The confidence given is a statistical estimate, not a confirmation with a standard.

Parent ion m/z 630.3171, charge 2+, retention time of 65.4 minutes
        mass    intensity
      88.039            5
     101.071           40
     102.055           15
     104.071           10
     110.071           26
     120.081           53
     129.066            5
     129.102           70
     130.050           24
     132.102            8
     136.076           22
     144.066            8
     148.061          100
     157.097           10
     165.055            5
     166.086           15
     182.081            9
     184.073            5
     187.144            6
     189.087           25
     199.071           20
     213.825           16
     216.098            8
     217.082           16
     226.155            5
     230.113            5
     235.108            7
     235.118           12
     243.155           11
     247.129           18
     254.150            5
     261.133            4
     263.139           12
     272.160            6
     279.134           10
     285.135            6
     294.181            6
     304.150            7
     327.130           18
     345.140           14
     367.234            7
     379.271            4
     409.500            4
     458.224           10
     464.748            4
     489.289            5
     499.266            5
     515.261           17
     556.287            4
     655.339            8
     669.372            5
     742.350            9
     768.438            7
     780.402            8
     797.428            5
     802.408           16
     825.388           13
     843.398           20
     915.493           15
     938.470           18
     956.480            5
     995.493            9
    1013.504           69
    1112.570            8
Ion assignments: 148.06 -> y1+ | 129.10 -> internal GV-CO | 1013.50 -> b9+ | 120.08 -> F immonium | 101.07 -> Q immonium | 110.07 -> H immonium | 189.09 -> a2+ | 130.05 -> y1-H2O+ | 199.07 -> b2-H2O+ | 843.40 -> b7+ | 327.13 -> b3-H2O+ | 938.47 -> b8-H2O+ | 247.13 -> y2+ | 217.08 -> b2+ | 802.41 -> y7+ | 102.06 -> E immonium | 915.49 -> y8+ | 345.14 -> b3+ | 825.39 -> b7-H2O+ | 157.10 -> internal GV | 458.22 -> b4+ | 995.49 -> b9-H2O+ | 742.35 -> b6+ | 1112.57 -> b10+ | 655.34 -> y6+ | 304.15 -> y3+ | 285.14 -> internal FH | 272.16 -> internal TIG | 499.27 -> internal LFHT | 956.48 -> b8+ | 230.11 -> internal TQ | 254.15 -> internal TIG-H2O | 88.04 -> a1+
Sequence: DTQLFHTIGVE, probability 0.99
Precursor error: +0.2 ppm
Neutral mass: 1258.620 Da
Stretches of unproven order: D1-T2

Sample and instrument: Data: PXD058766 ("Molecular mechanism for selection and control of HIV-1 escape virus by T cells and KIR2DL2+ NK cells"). The study's record names Homo sapiens and Human immunodeficiency virus 1. Experimental condition: strain: CD4.221-C*12:02; material: B lymphoblastoid cells; treatment: HIV-1 NL4-3 PolV472A infection; genotype: virus Pol V472A mutant; time: 3 days post infection; extract: HLA class I peptides (W6/32 immunoprecipitation); fraction: odd fraction pool. The peptides under study were measured in the absence of a protease digestion step. Measured on Q Exactive HF.